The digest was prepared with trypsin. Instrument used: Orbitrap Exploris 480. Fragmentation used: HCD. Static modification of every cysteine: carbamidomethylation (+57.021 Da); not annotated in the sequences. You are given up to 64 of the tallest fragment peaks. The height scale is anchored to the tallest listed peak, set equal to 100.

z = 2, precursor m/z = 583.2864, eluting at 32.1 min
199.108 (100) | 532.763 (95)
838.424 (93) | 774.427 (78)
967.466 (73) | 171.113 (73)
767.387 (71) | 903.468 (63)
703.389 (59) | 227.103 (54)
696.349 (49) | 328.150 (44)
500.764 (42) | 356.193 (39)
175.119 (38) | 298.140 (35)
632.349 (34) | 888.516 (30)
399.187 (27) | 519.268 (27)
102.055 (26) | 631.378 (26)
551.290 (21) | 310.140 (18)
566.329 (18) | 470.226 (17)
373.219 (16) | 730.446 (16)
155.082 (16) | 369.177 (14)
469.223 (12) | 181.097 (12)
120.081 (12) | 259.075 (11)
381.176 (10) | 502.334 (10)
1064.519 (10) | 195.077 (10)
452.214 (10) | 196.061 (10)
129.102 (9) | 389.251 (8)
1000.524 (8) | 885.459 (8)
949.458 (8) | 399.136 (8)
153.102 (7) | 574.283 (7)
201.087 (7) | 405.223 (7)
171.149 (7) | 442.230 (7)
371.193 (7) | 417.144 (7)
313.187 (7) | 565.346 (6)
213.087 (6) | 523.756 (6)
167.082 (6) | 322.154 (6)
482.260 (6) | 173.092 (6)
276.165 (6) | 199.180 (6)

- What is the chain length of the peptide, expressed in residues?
  10 amino acid residues.

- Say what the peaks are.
  102.055 (immonium E) | 120.081 (immonium F) | 171.113 (a2) | 173.092 (int(EA-CO)) | 175.119 (y1) | 181.097 (b2-H2O) | 199.108 (b2) | 201.087 (int(EA)) | 227.103 (int(PE)) | 298.140 (int(PEA)) | 310.140 (b3-H2O) | 322.154 (y2) | 328.150 (b3) | 369.177 (int(PEAA)) | 371.193 (a4) | 381.176 (b4-H2O) | 399.187 (b4) | 405.223 (y3-CH4SO) | 442.230 (a5) | 452.214 (b5-H2O) | 469.223 (y3) | 470.226 (b5) | 482.260 (int(PEAAL)) | 500.764 (y9-CH4SO^2) | 519.268 (y4-CH4SO) | 523.756 (y9-H2O^2) | 532.763 (y9^2) | 551.290 (parent-CH4SO^2) | 574.283 (parent-H2O^2) | 632.349 (y5-CH4SO) | 696.349 (y5) | 703.389 (y6-CH4SO) | 767.387 (y6) | 774.427 (y7-CH4SO) | 838.424 (y7) | 903.468 (y8-CH4SO) | 949.458 (y8-H2O) | 967.466 (y8) | 1000.524 (y9-CH4SO) | 1064.519 (y9)

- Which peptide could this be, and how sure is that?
  TPEAALNFM(+15.99)R
Probability correct: 99%